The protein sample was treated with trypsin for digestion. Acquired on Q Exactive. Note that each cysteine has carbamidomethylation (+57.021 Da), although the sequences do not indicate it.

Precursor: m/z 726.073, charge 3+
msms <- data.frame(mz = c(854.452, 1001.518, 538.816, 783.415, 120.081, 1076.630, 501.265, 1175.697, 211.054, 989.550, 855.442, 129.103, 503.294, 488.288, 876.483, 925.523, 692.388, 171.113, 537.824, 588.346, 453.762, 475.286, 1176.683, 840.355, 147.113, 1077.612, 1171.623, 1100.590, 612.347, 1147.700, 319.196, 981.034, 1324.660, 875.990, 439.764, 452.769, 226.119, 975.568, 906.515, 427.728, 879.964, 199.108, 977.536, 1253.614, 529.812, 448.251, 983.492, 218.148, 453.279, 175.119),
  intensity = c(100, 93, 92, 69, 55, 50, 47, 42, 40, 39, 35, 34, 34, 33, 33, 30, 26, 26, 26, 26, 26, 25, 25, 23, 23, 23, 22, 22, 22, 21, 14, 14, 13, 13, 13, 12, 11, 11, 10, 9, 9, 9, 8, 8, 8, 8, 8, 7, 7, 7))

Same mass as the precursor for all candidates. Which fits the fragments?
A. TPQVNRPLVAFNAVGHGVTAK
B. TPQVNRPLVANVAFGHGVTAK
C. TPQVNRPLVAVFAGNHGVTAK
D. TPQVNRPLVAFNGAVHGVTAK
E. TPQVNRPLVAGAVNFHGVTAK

Option: C; peptide: TPQVNRPLVAVFAGNHGVTAK.

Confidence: 99%
Assigned peaks:
imm(F): 120.081
y1-H2O: 129.103
y1: 147.113
a2: 171.113
b2: 199.108
y2: 218.148
internal-PQ: 226.119
y3: 319.196
y9^2+: 427.728
b8^2+: 453.762
y5: 475.286
y10^2+: 501.265
b9^2+: 503.294
b10-H2O^2+: 529.812
b10^2+: 538.816
b11^2+: 588.346
y6: 612.347
y14^2+: 692.388
y8: 783.415
y9: 854.452
y17^2+: 875.990
b17^2+: 879.964
b8: 906.515
y18^2+: 925.523
y19-NH3^2+: 981.034
y10-H2O: 983.492
y19^2+: 989.550
y10: 1001.518
b10: 1076.630
y11: 1100.590
a11: 1147.700
y12: 1171.623
b11: 1175.697